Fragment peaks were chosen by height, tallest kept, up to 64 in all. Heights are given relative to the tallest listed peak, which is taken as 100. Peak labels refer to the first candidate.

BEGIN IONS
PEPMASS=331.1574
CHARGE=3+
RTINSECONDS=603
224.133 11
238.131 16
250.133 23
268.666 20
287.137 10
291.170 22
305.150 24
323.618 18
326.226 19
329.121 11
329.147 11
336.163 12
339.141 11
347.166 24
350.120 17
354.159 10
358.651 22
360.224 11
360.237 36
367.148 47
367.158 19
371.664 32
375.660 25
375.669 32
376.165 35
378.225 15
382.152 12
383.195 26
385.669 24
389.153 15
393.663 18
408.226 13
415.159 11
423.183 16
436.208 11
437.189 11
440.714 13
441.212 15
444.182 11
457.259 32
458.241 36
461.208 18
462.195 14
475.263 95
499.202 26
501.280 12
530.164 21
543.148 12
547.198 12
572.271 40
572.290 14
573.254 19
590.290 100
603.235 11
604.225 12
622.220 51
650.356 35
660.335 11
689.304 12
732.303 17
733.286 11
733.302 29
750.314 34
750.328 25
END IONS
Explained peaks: y3 360.237, y4 475.263, y5 590.290, y6 750.314, y6^2 375.660, b7^2 423.183, y4-H2O 457.259, y4-NH3 458.241, y5-NH3^2 287.137, y6-H2O 732.303, y6-NH3 733.286, y6-NH3^2 367.148, b4-H2O 499.202, b6-H2O^2 385.669, internal DDRG 444.182, internal C[Carbamidomethyl]DDR 547.198
First choice: QIC[Carbamidomethyl]DDRGK (high)
Calculated mass: 990.4553 Da | Error: -4.9 ppm | Bond coverage: 5 of 7 | Measured neutral mass: 990.450 Da

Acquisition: The material is from Candidatus Lokiarchaeum ossiferum. Recorded for this sample: material: formaldehyde-crosslinked cell lysate; treatment: IgG beads (control); extract: immunoprecipitation, on-bead digest. Peptides were produced with trypsin as the protease. The mass spectrometer was timsTOF HT.